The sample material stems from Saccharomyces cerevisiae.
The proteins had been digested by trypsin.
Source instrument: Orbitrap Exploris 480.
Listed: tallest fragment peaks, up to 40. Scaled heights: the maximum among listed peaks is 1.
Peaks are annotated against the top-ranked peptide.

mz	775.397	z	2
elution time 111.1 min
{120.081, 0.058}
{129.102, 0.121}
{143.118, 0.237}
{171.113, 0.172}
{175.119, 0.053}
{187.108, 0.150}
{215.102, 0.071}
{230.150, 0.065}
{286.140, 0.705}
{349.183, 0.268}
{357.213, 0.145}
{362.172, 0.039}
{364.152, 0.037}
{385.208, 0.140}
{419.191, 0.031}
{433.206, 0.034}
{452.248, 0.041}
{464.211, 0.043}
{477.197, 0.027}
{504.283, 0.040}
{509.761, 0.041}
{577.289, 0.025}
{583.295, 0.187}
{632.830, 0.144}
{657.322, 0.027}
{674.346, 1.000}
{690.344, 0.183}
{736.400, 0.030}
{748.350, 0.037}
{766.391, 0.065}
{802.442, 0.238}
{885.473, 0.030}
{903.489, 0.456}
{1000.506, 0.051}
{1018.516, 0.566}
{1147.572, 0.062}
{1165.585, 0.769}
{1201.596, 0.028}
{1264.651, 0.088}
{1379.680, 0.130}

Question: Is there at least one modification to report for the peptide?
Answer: Nope.

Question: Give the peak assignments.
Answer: y1 = 175.119, y3 = 349.183, y4 = 464.211, y5 = 577.289, y6 = 674.346, y7 = 802.442, y8 = 903.489, y8(2+) = 452.248, y9 = 1018.516, y9(2+) = 509.761, y10 = 1165.585, y10(2+) = 583.295, y11 = 1264.651, y11(2+) = 632.830, y12 = 1379.680, y12(2+) = 690.344, b2 = 171.113, b3 = 286.140, b4 = 385.208, b7 = 748.350, y6-17 = 657.322, y8-18 = 885.473, y9-18 = 1000.506, y10-18 = 1147.572, a2 = 143.118, a4 = 357.213, precursor-18(2+) = 766.391, internal DV-28 = 187.108, internal DV = 215.102, internal TK = 230.150, internal DVF = 362.172, internal FDT = 364.152, internal DVFD = 477.197, imm. F = 120.081

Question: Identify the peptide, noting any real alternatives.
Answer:
* GIDVFDTKPLDSSR (confidence 99%)

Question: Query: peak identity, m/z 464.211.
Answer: The identity of the m/z 464.211 peak is y4: the last 4 residues (DSSR), charge 1+.